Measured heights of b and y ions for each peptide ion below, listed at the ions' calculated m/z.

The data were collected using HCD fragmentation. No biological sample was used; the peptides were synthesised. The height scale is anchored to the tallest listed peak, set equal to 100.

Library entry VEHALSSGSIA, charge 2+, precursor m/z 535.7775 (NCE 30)
203.139	27.0% "y2"
229.118	3.0% "b2"
366.177	10.0% "b3"
391.196	4.0% "b8++"
434.225	9.0% "y5"
434.712	14.0% "b9++"
437.214	20.0% "b4"
521.257	1.0% "y6"
550.298	27.0% "b5"
637.330	17.0% "b6"
724.362	6.0% "b7"
781.384	14.0% "b8"
868.416	100.0% "b9"

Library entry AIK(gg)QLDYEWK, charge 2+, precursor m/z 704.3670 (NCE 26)
147.113	11.0% "y1"
185.128	6.0% "b2"
333.192	30.0% "y2"
427.208	2.0% "y6++"
427.266	29.0% "b3"
462.235	7.0% "y3"
555.325	6.0% "b4"
612.306	100.0% "y8++"
625.298	17.0% "y4"
668.409	5.0% "b5"
668.848	13.0% "y9++"
740.325	21.0% "y5"
783.436	10.0% "b6"
853.409	35.0% "y6"
946.499	3.0% "b7"
981.468	50.0% "y7"
1075.542	11.0% "b8"
1223.605	31.0% "y8"
1261.621	9.0% "b9"

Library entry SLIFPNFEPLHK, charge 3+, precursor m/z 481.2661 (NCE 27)
147.113	3.0% "y1"
201.123	24.0% "b2"
247.658	1.0% "y4++"
284.172	4.0% "y2"
314.207	6.0% "b3"
442.735	2.0% "y7++"
461.276	2.0% "b4"
491.261	100.0% "y8++"
494.309	18.0% "y4"
564.795	28.0% "y9++"
621.338	2.0% "y10++"
623.351	3.0% "y5"
672.372	1.0% "b6"
770.420	6.0% "y6"
884.462	5.0% "y7"
981.515	16.0% "y8"

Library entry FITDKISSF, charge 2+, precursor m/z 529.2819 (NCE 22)
166.086	46.0% "y1"
253.118	10.0% "y2"
261.160	38.0% "b2"
362.207	4.0% "b3"
446.742	3.0% "b8++"
581.329	3.0% "y5"
605.329	2.0% "b5"
696.356	7.0% "y6"
718.413	3.0% "b6"
797.404	100.0% "y7"
805.445	5.0% "b7"
892.477	12.0% "b8"
910.488	5.0% "y8"

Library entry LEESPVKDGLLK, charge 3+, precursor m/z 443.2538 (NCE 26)
147.113	14.0% "y1"
243.134	21.0% "b2"
260.197	6.0% "y2"
430.302	8.0% "y4"
435.276	45.0% "y8++"
459.209	2.0% "b4"
478.792	35.0% "y9++"
543.314	52.0% "y10++"
545.329	11.0% "y5"
607.835	100.0% "y11++"
673.424	14.0% "y6"
772.493	4.0% "y7"
869.545	19.0% "y8"
955.473	4.0% "b9"
956.578	5.0% "y9"
1068.557	5.0% "b10"

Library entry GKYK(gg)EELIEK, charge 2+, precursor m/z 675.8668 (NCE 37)
147.113	95.0% "y1"
186.124	91.0% "b2"
276.155	100.0% "y2"
349.187	46.0% "b3"
389.239	43.0% "y3"
425.209	3.0% "b6++"
481.751	4.0% "b7++"
501.777	5.0% "y7++"
502.324	29.0% "y4"
583.309	11.0% "y8++"
591.325	28.0% "b4"
631.366	27.0% "y5"
647.356	18.0% "y9++"
720.367	31.0% "b5"
760.409	55.0% "y6"
849.410	55.0% "b6"
962.494	91.0% "b7"
1002.547	38.0% "y7"
1075.578	25.0% "b8"
1165.610	37.0% "y8"
1204.621	6.0% "b9"

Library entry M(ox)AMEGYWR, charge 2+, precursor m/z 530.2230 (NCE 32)
175.119	23.0% "y1"
219.080	58.0% "b2"
350.120	35.0% "b3"
361.198	14.0% "y2"
421.187	3.0% "y6++"
479.163	4.0% "b4"
524.262	9.0% "y3"
581.283	77.0% "y4"
710.326	98.0% "y5"
841.366	100.0% "y6"
912.403	34.0% "y7"

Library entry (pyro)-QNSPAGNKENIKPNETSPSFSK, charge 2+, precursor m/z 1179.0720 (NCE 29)
147.113	3.0% "y1"
234.145	12.0% "y2"
313.114	2.0% "b3"
381.213	8.0% "y3"
410.167	10.0% "b4"
481.204	14.0% "b5"
538.226	5.0% "b6"
565.298	64.0% "y5"
652.330	21.0% "y6"
753.378	16.0% "y7"
853.441	6.0% "y15++"
896.927	2.0% "b17++"
909.406	19.0% "b9"
938.974	7.0% "y17++"
996.463	4.0% "y9"
1023.019	16.0% "y19++"
1062.503	3.0% "b20++"
1066.535	5.0% "y20++"
1093.516	100.0% "y10"
1106.019	4.0% "b21++"
1136.533	29.0% "b11"
1221.611	33.0% "y11"
1264.628	42.0% "b12"
1334.695	5.0% "y12"
1448.738	9.0% "y13"
1475.724	2.0% "b14"
1604.766	4.0% "b15"
1705.814	6.0% "b16"
1792.846	6.0% "b17"

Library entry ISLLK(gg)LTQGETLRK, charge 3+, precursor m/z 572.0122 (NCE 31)
147.113	2.0% "y1"
201.123	21.0% "b2"
259.176	1.0% "y4++"
303.214	2.0% "y2"
314.207	7.0% "b3"
352.208	3.0% "y6++"
416.238	2.0% "y7++"
416.298	2.0% "y3"
427.292	2.0% "b4"
466.762	8.0% "y8++"
517.346	9.0% "y4"
523.304	9.0% "y9++"
644.373	46.0% "y10++"
646.388	4.0% "y5"
669.429	7.0% "b5"
700.915	55.0% "y11++"
703.410	29.0% "y6"
757.457	53.0% "y12++"
782.513	3.0% "b6"
784.462	1.0% "b13++"
800.973	100.0% "y13++"
831.468	15.0% "y7"
883.561	1.0% "b7"
932.516	16.0% "y8"
1045.600	17.0% "y9"
1287.738	3.0% "y10"

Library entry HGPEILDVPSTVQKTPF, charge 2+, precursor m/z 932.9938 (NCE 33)
166.086	1.0% "y1"
195.088	32.0% "b2"
263.139	67.0% "y2"
364.187	22.0% "y3"
421.183	12.0% "b4"
431.227	4.0% "b8++"
479.753	3.0% "b9++"
492.282	8.0% "y4"
534.267	21.0% "b5"
620.340	3.0% "y5"
647.351	17.0% "b6"
762.378	51.0% "b7"
801.928	56.0% "b15++"
850.454	3.0% "b16++"
861.446	100.0% "b8"
958.499	2.0% "b9"
1004.541	9.0% "y9"
1045.531	4.0% "b10"
1103.609	5.0% "y10"
1146.579	11.0% "b11"
1218.636	3.0% "y11"
1245.647	24.0% "b12"
1373.706	26.0% "b13"
1501.801	7.0% "b14"
1670.900	2.0% "y15"

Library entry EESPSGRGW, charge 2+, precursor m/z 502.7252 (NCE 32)
205.097	2.0% "y1"
259.092	18.0% "b2"
262.119	2.0% "y2"
330.167	100.0% "y6++"
346.124	2.0% "b3"
373.683	14.0% "y7++"
418.220	2.0% "y3"
475.241	23.0% "y4"
562.273	51.0% "y5"
659.326	72.0% "y6"
746.358	41.0% "y7"
875.401	2.0% "y8"